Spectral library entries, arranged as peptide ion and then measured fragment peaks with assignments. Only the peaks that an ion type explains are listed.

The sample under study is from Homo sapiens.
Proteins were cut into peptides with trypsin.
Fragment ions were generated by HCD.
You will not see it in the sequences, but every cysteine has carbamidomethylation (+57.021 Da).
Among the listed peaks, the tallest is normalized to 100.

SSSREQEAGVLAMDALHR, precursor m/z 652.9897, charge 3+
101.0713;10 <Q immonium>
102.0553;12 <E immonium>
104.0531;9 <M immonium>
110.0715;27 <H immonium>
129.1022;24 <internal-GV-CO>
157.0970;11 <internal-GV>
157.1335;11 <internal-LA-CO>
158.0922;12 <y1-NH3>
173.0920;6 <internal-EA-CO>
175.1189;25 <y1>
185.1279;14 <internal-LA>
201.0868;6 <internal-EA>
228.1339;9 <internal-AGV>
295.1523;5 <y2-NH3>
312.1764;10 <y2>
371.6859;7 <y6 2+>
402.6762;6 <b7 2+>
407.2054;7 <y7 2+>
425.2605;8 <y3>
457.7021;5 <b9-H2O 2+>
463.7468;9 <y8 2+>
466.7061;15 <b9 2+>
496.2984;40 <y4>
516.2402;11 <b10 2+>
611.3253;45 <y5>
675.3074;8 <b6>
742.3651;58 <y6>
804.3463;16 <b7>
813.4016;100 <y7>
875.3826;11 <b8>
904.4065;8 <a9>
926.4863;51 <y8>
932.4048;95 <b9>
1003.4778;32 <a10>
1031.4727;75 <b10>
1082.5796;9 <y10>
1116.5597;6 <a11>
1144.5601;9 <b11>
1215.5942;8 <b12>
Probability correct: 99%

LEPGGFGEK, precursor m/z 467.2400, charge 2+
102.0553;10 <E immonium>
120.0810;37 <F immonium>
127.0868;3 <internal-PG-CO>
129.1024;15 <y1-H2O>
130.0866;7 <y1-NH3>
147.1128;14 <y1>
155.0816;6 <internal-PG>
169.0610;12 <internal-GE-H2O>
187.0713;3 <internal-GE>
212.1031;8 <internal-PGG>
215.1391;71 <a2>
243.1337;27 <b2>
258.1443;4 <y2-H2O>
262.1185;3 <internal-GGF>
276.1552;4 <y2>
319.1396;1 <internal-GGFG>
333.1764;14 <y3>
334.1385;1 <internal-FGE>
346.1739;61 <y7 2+>
359.1718;7 <internal-PGGF>
416.1928;6 <internal-PGGFG>
480.2450;7 <y4>
537.2678;14 <y5>
545.2339;14 <internal-PGGFGE>
576.2764;3 <y6-H2O>
594.2880;50 <y6>
673.3286;7 <y7-H2O>
691.3407;100 <y7>
802.3739;4 <y8-H2O>
Probability correct: 90%

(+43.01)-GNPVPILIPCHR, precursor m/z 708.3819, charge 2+
101.0350;1 <b1>
110.0719;19 <H immonium>
112.0876;1 <R-NH3 immonium>
133.0428;2 <C(cam) immonium>
157.1084;1 <y1-H2O>
158.0929;3 <y1-NH3>
169.1337;45 <internal-PV-CO>
175.1191;22 <y1>
183.1494;15 <internal-PI-CO>
197.1287;7 <internal-PV>
199.1808;5 <internal-IL-CO>
211.1441;11 <internal-PI>
215.0775;37 <b2>
227.1748;2 <internal-IL>
284.1352;25 <a3>
295.1042;1 <b3-NH3>
295.1505;2 <y2-NH3>
311.1709;2 <internal-NPV>
312.1301;48 <b3>
324.2284;16 <internal-PIL>
383.2044;11 <a4>
394.1717;6 <b4-NH3>
411.2007;7 <b4>
437.3112;2 <internal-PILI>
503.2883;2 <y8 2+>
552.2350;10 <y4-NH3>
569.2618;31 <y4>
682.3452;11 <y5>
795.4313;17 <y6>
1005.5662;100 <y8>
1104.6302;2 <y9>
Probability correct: 99%

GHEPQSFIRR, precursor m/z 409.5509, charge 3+
101.0712;7 <Q immonium>
102.0553;8 <E immonium>
110.0715;29 <H immonium>
112.0871;10 <R-NH3 immonium>
120.0809;23 <F immonium>
157.1082;3 <y1-H2O>
158.0923;13 <y1-NH3>
167.0926;27 <a2>
175.1187;100 <y1>
195.0874;60 <b2>
198.1232;3 <internal-PQ-CO>
207.1125;11 <internal-SF-CO>
226.1183;6 <internal-PQ>
235.1071;13 <internal-SF>
239.1133;5 <internal-HE-CO>
249.0978;5 <internal-HE-H2O>
267.1082;8 <internal-HE>
306.1192;9 <b3-H2O>
314.1927;5 <y2-NH3>
324.1282;12 <b3>
390.5430;10 <y9 3+>
403.7347;5 <y6 2+>
427.2773;9 <y3-NH3>
443.2544;4 <y7-H2O 2+>
443.7485;9 <y7-NH3 2+>
452.2608;87 <y7 2+>
507.7769;25 <y8-H2O 2+>
516.7822;27 <y8 2+>
574.3448;6 <y4-NH3>
661.3770;13 <y5-NH3>
678.4031;6 <y5>
729.4023;4 <internal-PQSFIR>
789.4360;8 <y6-NH3>
Probability correct: 99%

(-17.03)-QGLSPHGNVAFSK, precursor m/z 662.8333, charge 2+
110.0710;5 <H immonium>
120.0807;39 <F immonium>
129.1019;39 <y1-H2O>
130.0861;22 <y1-NH3>
147.1123;40 <y1>
171.1122;2 <internal-GL>
173.1283;10 <internal-LS-CO>
183.1119;2 <internal-LS-H2O>
201.1230;2 <internal-LS>
207.1241;17 <internal-PH-CO>
216.1335;25 <y2-H2O>
217.1171;2 <y2-NH3>
234.1440;100 <y2>
235.1177;15 <internal-PH>
254.1492;10 <a3>
282.1437;15 <b3>
341.1812;13 <a4>
342.1784;5 <internal-GNVA>
351.1648;11 <b4-H2O>
363.2009;2 <y3-H2O>
369.1759;26 <b4>
381.2116;41 <y3>
387.6791;2 <b8 2+>
406.1832;2 <internal-PHGN>
421.2167;4 <y8-H2O 2+>
430.2230;53 <y8 2+>
437.2126;11 <b9 2+>
448.2188;1 <b5-H2O>
452.2492;29 <y4>
466.2286;1 <b5>
469.7445;31 <y9-H2O 2+>
478.7493;73 <y9 2+>
505.2484;9 <internal-PHGNV>
513.2608;4 <y10-H2O 2+>
522.2665;12 <y10 2+>
551.3176;6 <y5>
575.2917;23 <a6>
589.7827;2 <b12 2+>
603.2864;42 <b6>
653.8265;25 <p-H2O 2+>
660.3072;13 <b7>
665.3599;9 <y6>
704.3665;2 <y7-H2O>
722.3801;65 <y7>
746.3569;6 <a8>
756.3414;1 <b8-H2O>
774.3500;41 <b8>
841.4246;2 <y8-H2O>
845.4252;12 <a9>
855.4105;2 <b9-H2O>
856.3954;2 <b9-NH3>
859.4404;30 <y8>
873.4188;71 <b9>
916.4593;5 <a10>
926.4497;4 <b10-H2O>
927.4320;5 <b10-NH3>
938.4771;5 <y9-H2O>
944.4555;96 <b10>
956.4915;44 <y9>
1043.5269;2 <y10>
1063.5316;15 <a11>
1091.5239;36 <b11>
1160.5424;13 <b12-H2O>
Probability correct: 99%